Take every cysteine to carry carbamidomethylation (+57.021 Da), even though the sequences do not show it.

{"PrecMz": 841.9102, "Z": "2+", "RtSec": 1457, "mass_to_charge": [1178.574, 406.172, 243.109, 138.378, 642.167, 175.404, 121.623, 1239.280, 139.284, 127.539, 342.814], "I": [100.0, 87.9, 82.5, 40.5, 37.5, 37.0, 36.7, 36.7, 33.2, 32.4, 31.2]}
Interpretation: NQYVPGSGEGHALEPK
Assignment confidence: 60%
Measured neutral mass: 1681.806 Da
Peak labels: 243.109 b2, 406.172 b3, 1178.574 y12

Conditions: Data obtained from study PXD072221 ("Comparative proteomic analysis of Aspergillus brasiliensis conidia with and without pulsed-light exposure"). The origin of the sample is Aspergillus brasiliensis CBS 101740. The protein sample was treated with trypsin for digestion. What were the spectra measured on? Q Exactive HF.